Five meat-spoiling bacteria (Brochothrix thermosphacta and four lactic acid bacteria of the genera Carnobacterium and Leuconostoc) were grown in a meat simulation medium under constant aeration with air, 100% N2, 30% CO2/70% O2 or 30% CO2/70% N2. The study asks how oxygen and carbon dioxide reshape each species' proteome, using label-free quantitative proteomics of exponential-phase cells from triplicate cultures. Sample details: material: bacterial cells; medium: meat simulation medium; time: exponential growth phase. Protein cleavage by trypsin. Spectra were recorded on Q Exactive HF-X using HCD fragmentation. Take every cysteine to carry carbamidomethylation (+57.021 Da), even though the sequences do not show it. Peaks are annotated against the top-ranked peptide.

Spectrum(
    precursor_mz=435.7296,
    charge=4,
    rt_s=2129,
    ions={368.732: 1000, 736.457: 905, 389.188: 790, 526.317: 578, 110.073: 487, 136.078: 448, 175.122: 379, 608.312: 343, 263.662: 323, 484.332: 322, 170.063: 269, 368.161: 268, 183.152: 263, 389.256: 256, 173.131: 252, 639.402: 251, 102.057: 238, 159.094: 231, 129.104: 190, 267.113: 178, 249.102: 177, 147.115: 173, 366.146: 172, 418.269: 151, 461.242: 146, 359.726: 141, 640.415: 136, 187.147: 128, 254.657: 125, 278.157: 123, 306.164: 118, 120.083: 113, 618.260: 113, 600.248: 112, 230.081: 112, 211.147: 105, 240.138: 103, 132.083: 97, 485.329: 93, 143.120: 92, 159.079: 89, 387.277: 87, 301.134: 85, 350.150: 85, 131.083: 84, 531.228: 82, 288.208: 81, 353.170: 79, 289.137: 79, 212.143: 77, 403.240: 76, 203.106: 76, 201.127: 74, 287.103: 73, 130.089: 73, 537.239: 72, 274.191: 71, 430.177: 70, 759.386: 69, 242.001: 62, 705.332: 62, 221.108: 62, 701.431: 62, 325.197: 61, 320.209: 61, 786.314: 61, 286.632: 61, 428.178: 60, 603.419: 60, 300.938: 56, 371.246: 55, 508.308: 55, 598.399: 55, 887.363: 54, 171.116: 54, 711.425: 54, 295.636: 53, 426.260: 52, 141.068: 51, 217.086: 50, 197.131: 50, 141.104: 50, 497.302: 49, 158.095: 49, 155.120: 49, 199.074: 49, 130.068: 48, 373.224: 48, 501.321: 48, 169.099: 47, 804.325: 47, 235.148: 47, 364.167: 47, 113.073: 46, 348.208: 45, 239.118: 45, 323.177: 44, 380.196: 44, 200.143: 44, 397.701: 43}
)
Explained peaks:
102.057,immonium E
110.073,immonium H
131.083,int GT-CO
136.078,immonium Y
141.068,int GT-H2O
158.095,y(1)-NH3
159.079,int GT
173.131,int TV-CO
175.122,y(1)
183.152,int PL-CO
197.131,int VP
199.074,int SE-H2O
201.127,int TV
203.106,a(2)
211.147,int PL
217.086,int SE
221.108,int HT-H2O
239.118,int HT
249.102,int EH-H2O
254.657,y(4)-H2O^2+
263.662,y(4)^2+
267.113,int EH
288.208,y(2)
301.134,int HY
320.209,y(5)^2+
348.208,int PLH
350.150,b(3)-H2O
359.726,y(6)-H2O^2+
368.161,b(3)
368.732,y(6)^2+
371.246,y(3)-H2O
389.256,y(3)
418.269,y(7)^2+
430.177,int EHY
497.302,y(9)^2+
508.308,y(4)-H2O
526.317,y(4)
531.228,b(4)
600.248,b(5)-H2O
618.260,b(5)
639.402,y(5)
736.457,y(6)
786.314,b(7)-H2O
804.325,b(7)
887.363,b(8)-H2O
Candidate: TEHYSEGTVPLHTLR
Probability correct: 99%
Modifications: none
Mass error: +14.6 ppm
Share of listed intensity explained: 58%
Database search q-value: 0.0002
Protein match: Small ribosomal subunit protein uS3 (rpsC, A0A1D2KUI7)
Residues: 164-178
Order not shown by the fragments: T1-H3